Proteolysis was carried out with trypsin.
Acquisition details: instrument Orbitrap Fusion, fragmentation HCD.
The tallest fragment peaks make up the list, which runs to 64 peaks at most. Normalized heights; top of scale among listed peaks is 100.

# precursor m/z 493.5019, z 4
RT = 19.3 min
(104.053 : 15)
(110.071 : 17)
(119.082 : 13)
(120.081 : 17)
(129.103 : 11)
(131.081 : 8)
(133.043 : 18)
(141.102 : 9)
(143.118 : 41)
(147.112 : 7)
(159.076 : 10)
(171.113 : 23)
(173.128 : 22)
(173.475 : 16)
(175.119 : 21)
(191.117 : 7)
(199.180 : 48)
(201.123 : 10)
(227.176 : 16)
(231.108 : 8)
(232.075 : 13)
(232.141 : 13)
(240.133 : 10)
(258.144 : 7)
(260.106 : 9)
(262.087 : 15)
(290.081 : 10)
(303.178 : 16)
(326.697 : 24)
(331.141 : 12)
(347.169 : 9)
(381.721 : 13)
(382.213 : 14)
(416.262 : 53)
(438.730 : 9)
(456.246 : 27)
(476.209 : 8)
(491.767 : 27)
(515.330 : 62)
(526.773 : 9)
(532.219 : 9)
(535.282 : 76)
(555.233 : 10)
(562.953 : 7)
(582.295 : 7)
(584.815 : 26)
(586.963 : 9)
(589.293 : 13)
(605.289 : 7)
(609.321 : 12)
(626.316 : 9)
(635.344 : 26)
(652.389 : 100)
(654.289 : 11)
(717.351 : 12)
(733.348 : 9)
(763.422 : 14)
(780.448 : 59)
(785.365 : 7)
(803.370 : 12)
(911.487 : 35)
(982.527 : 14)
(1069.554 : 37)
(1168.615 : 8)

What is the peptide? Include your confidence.
VAC[Carbamidomethyl]EK[GG]TVSAMQHVLQR (99%)

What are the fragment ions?
- y1+, 175.119
- y2+, 303.178
- y3+, 416.262
- y4+, 515.330
- y5+, 652.389
- y5++, 326.697
- y6+, 780.448
- y7+, 911.487
- y7++, 456.246
- y8+, 982.527
- y8++, 491.767
- y9+, 1069.554
- y9++, 535.282
- y10+, 1168.615
- y10++, 584.815
- y11++, 635.344
- b2+, 171.113
- b3+, 331.141
- b6+, 803.370
- y6-NH3+, 763.422
- y6-NH3++, 382.213
- y9-NH3++, 526.773
- b6-H2O+, 785.365
- a2+, 143.118
- SA-CO internal, 131.081
- SA internal, 159.076
- TV-CO internal, 173.128
- TV internal, 201.123
- AC[Carbamidomethyl] internal, 232.075
- VSA-H2O internal, 240.133
- VSA internal, 258.144
- MQ internal, 260.106
- C[Carbamidomethyl]E-CO internal, 262.087
- C[Carbamidomethyl]E internal, 290.081
- C[Carbamidomethyl]EK[GG] internal, 532.219
- Imm-M, 104.053
- Imm-H, 110.071
- Imm-C(cam), 133.043

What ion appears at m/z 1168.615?
The signal at m/z 1168.615 corresponds to y10+, namely the last 10 residues (VSAMQHVLQR), charge 1+.

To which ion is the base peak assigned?
The annotation at m/z 652.389 is y5+, which stands for the last 5 residues (HVLQR), charge 1+.

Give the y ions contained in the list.
y1, y2, y3, y4, y5, y6, y7, y8, y9, y10 and y11.